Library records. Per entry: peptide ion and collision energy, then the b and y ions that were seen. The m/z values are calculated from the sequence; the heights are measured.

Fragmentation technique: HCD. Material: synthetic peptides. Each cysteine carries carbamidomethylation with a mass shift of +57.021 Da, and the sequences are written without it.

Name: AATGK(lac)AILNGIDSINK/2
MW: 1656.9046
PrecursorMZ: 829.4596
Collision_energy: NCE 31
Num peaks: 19
143.081 42 b2
147.113 51 y1
244.129 49 b3
261.156 81 y2
301.151 33 b4
374.240 21 y3
461.272 74 y4
487.269 5 y9²⁺
501.267 100 b5
572.304 86 b6
576.299 64 y5
685.388 32 b7
699.385 3 b14²⁺
746.404 94 y7
758.422 3 y14²⁺
793.941 3 y15²⁺
798.472 4 b8
973.531 1 y9
1284.679 1 b13

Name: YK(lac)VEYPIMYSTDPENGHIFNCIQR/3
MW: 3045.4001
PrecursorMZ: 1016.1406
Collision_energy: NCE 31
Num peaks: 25
175.119 18 y1
288.650 1 y4²⁺
303.178 6 y2
364.187 100 b2
416.262 2 y3
463.255 46 b3
544.277 1 y8²⁺
548.773 1 b8²⁺
592.298 31 b4
630.305 3 b9²⁺
690.335 1 y5
742.857 1 y12²⁺
755.361 12 b5
852.414 5 b6
894.905 5 b14²⁺
975.942 1 y16²⁺
1096.538 1 b8
1144.568 3 y9
1146.530 1 y19²⁺
1228.062 1 y20²⁺
1259.602 3 b9
1342.118 1 y22²⁺
1346.634 1 b10
1659.761 1 b13
1788.804 3 b14

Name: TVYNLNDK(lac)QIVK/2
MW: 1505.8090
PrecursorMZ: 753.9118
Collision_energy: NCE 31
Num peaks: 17
147.113 62 y1
201.123 100 b2
246.181 32 y2
359.265 12 y3
364.187 6 b3
478.230 35 b4
487.324 13 y4
591.314 16 b5
653.854 6 y10²⁺
687.440 26 y5
705.357 2 b6
802.467 36 y6
916.510 52 y7
1020.500 6 b8
1029.594 60 y8
1143.637 34 y9
1306.700 40 y10

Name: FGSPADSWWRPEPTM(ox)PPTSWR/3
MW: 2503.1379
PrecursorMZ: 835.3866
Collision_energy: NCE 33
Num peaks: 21
175.119 40 y1
205.097 94 b2
292.129 30 b3
372.195 44 y6²⁺
389.182 7 b4
544.763 7 y9²⁺
646.331 25 y5
735.862 16 y12²⁺
743.383 100 y6
828.901 53 y13²⁺
890.419 47 y7
921.941 24 y14²⁺
965.457 65 y15²⁺
991.467 79 y8
1022.970 73 y16²⁺
1058.489 56 y17²⁺
1088.519 16 y9
1107.015 47 y18²⁺
1150.531 13 y19²⁺
1179.042 19 y20²⁺
1314.615 21 y11